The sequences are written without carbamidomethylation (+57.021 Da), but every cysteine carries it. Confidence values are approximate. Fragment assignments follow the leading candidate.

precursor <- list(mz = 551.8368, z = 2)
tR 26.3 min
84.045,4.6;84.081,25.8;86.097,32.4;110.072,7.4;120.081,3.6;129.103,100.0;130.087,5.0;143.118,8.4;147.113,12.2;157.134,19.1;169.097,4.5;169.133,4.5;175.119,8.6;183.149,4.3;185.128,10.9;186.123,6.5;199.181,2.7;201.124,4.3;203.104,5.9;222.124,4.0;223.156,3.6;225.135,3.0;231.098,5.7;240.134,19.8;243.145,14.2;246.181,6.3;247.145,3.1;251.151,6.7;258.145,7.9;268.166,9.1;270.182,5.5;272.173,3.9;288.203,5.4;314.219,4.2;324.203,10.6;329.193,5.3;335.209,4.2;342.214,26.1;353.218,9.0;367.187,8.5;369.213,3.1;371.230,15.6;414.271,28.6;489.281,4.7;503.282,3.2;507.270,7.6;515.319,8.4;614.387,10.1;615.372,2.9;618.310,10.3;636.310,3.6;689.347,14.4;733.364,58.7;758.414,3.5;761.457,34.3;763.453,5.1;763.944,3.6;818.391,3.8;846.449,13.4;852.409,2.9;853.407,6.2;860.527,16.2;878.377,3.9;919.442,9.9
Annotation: y1 147.11; y2 246.18; y4 414.27; y5 515.32; y6 614.39; y7 761.46; y8 860.53; b3 243.15; b4 342.21; b5 489.28; y1-H2O 129.10; y1-NH3 130.09; b3-H2O 225.14; b4-H2O 324.20; a4 314.22; int. PAV 268.17; int. VTPA 369.21; K-NH3 immonium 84.08; F immonium 120.08
Proposed sequence: GGKVFVTPAVK
How sure: confident
Runners-up: none
Modified residues: none; Calculated mass: 1101.6546 Da; Precursor mass error: +4.0 ppm; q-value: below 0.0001
Further peaks fit a co-eluting peptide: ALTEADGDLAK [z=2] - b2 185.13; y5 503.28; y6 618.31; y7 689.35; y8 818.39; y9 919.44

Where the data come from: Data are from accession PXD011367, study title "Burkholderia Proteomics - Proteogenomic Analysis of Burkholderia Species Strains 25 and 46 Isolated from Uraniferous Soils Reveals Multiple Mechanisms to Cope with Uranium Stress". The sample was prepared from Burkholderia sp. H5.7(2011). Peptides were generated by digestion with trypsin. Acquisition instrument: Q Exactive.